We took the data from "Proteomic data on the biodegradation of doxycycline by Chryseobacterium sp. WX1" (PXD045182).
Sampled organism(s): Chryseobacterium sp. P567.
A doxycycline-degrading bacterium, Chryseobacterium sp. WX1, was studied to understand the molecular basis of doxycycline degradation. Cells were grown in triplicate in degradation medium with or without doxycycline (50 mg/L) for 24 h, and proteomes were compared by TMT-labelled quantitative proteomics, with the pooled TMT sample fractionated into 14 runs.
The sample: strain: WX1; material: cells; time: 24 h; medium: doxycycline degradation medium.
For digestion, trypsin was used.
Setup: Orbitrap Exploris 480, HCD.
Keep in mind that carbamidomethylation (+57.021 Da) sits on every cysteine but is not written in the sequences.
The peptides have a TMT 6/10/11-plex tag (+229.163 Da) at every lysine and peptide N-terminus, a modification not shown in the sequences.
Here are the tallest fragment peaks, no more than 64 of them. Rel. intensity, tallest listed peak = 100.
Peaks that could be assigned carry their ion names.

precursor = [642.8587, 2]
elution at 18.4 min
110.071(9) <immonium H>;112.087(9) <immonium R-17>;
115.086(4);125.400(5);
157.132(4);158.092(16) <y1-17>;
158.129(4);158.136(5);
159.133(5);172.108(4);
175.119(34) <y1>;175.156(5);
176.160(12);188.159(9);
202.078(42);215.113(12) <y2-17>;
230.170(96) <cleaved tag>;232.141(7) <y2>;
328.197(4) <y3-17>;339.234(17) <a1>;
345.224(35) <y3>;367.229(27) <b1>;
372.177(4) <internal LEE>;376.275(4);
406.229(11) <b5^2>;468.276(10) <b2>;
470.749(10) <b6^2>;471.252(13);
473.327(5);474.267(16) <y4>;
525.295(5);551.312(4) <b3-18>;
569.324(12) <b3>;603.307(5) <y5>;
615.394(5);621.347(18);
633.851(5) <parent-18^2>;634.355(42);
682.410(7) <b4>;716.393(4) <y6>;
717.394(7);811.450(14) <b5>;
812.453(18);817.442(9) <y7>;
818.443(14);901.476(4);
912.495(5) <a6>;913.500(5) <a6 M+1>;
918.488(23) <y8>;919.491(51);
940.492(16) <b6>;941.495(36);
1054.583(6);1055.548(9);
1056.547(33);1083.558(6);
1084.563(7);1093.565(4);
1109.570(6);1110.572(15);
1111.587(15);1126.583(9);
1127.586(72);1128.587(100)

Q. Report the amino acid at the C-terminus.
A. R = arginine.

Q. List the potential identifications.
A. HTTLEELGR (prob. 0.99)

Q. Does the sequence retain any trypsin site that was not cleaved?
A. Missed cleavages: none.

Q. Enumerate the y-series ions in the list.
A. y1, y2, y3, y4, y5, y6, y7 and y8.